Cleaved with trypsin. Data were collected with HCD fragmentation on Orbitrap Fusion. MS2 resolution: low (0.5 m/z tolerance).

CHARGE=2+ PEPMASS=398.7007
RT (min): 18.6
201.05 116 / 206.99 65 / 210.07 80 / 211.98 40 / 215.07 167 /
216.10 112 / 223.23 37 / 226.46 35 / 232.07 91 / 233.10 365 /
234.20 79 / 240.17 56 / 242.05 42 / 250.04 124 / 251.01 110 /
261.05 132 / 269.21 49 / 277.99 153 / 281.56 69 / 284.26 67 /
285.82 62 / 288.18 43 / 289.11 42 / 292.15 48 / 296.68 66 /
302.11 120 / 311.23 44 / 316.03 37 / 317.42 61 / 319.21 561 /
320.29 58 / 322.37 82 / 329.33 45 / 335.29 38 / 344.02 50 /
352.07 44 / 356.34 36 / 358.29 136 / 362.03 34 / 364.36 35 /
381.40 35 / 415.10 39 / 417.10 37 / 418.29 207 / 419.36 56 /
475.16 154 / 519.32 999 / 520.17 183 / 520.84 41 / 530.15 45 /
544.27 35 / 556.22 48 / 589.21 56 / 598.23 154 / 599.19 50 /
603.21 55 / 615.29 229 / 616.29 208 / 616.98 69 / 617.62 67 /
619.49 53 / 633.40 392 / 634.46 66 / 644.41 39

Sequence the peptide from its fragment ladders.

Precursor m/z = 398.7007, charge = 2+, neutral mass = 795.387 Da.

Beginning at water plus a proton (19.018), read the y ions from the C-terminus:
y2 232.07: +213.05 = a gap consistent with G + R, or N + V
y3 319.21: +87.14 = S
y4 418.29: +99.08 = V
y5 519.32: +101.03 = T
y6 633.40: +114.08 = N
Last y -> MH+ (whole peptide): 162.99 = Y

From these steps alone: YNTVS[213.05 Da].

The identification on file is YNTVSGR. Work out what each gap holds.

Gap 213.05 -> GR (213.123)
Total: 795.388 Da calculated, 795.387 Da from the precursor.

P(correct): 0.98
What each peak is: 232.07 y2, 319.21 y3, 418.29 y4, 519.32 y5, 633.40 y6, 215.07 y2-NH3, 302.11 y3-NH3, 261.05 b2-NH3, 250.04 a2, 419.36 y4 isotope, 520.17 y5 isotope, 634.46 y6 isotope